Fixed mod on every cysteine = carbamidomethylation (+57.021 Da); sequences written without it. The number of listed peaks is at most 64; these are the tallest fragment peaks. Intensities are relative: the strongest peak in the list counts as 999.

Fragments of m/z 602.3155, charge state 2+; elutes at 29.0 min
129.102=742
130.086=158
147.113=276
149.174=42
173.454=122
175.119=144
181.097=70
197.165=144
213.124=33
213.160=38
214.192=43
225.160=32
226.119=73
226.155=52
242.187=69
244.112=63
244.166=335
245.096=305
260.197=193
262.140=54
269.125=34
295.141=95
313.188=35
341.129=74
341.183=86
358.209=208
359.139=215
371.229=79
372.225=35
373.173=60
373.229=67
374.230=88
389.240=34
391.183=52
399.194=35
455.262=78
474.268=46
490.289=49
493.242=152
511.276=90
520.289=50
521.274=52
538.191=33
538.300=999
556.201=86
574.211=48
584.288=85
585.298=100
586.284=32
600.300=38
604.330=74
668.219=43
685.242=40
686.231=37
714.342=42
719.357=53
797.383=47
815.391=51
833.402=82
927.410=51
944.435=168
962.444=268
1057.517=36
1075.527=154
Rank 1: KIENDNTEIK (firm, 99%)
Matched intensity: 38%; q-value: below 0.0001; Protein: Divergent AAA domain protein (HMPREF0397_0989, D5RCQ4); Residues: 365-374; Species: Fusobacterium nucleatum; Observed mass: 1202.616 Da; Residues whose order the peaks leave open: none
Matched peaks: 129.102 = y1-H2O; 130.086 = y1-NH3; 147.113 = y1; 214.192 = a2; 225.160 = b2-NH3; 242.187 = b2; 260.197 = y2; 371.229 = b3; 389.240 = y3; 399.194 = b7-H2O(2+); 490.289 = y4; 600.300 = b5; 604.330 = y5; 714.342 = b6; 719.357 = y6; 797.383 = b7-H2O; 815.391 = b7; 833.402 = y7; 927.410 = b8-NH3; 944.435 = b8; 962.444 = y8; 1057.517 = b9; 1075.527 = y9

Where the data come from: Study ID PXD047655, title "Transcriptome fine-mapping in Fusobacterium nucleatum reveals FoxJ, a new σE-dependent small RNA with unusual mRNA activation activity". Origin (species): Fusobacterium nucleatum subsp. nucleatum ATCC 23726. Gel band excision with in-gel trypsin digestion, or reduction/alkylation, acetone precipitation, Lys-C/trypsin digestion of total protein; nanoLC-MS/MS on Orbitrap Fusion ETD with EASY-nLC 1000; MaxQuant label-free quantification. The sample: strain: ATCC 23726; material: cells; genome: NZ_CP028109.1. Enzyme used for proteolysis: trypsin. Fragmentation was carried out by HCD, with Orbitrap Fusion as the instrument.